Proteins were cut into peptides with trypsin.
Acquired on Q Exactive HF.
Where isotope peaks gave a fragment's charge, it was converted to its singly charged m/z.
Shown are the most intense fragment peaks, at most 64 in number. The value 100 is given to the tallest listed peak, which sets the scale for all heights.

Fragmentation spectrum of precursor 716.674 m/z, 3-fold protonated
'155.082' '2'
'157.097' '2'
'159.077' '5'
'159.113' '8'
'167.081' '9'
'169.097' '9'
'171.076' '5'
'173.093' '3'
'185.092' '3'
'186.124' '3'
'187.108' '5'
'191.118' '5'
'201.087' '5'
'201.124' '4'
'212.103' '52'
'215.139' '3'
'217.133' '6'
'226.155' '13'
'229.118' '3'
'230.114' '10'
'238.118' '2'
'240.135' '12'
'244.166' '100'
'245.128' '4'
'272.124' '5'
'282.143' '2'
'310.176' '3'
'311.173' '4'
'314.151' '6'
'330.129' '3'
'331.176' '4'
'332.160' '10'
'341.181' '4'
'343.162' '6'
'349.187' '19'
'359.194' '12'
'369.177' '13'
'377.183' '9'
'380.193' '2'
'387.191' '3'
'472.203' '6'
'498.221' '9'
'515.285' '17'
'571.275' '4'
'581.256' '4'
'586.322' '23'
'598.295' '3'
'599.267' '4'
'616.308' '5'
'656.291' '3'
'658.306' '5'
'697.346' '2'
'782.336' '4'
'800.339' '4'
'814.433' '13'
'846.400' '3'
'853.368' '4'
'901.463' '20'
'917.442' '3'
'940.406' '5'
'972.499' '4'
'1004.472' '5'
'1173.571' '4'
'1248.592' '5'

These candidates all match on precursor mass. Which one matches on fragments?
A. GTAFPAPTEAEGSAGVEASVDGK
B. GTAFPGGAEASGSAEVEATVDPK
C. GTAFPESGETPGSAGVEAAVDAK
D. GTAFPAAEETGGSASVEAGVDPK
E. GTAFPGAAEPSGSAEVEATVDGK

D; GTAFPAAEETGGSASVEAGVDPK.

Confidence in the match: 99%
Marked peaks: internal TA-18 = 155.082; internal GV = 157.097; b2 = 159.077; internal SV-28 = 159.113; internal PA = 169.097; internal TA = 173.093; internal SV = 187.108; internal AE = 201.087; internal VE-28 = 201.124; b3-18 = 212.103; internal FP-28 = 217.133; y2-18 = 226.155; internal VE = 229.118; b3 = 230.114; internal PAA = 240.135; y2 = 244.166; internal FP = 245.128; internal AAE = 272.124; internal AEE = 330.129; y3-18 = 341.181; internal AGVD = 343.162; a4 = 349.187; y3 = 359.194; internal PAAE = 369.177; b4 = 377.183; internal ASVE = 387.191; internal PAAEE = 498.221; y5 = 515.285; y6 = 586.322; b7-18 = 598.295; internal PAAEET = 599.267; b7 = 616.308; y7-18 = 697.346; y8 = 814.433; y9 = 901.463; y10 = 972.499; y13 = 1173.571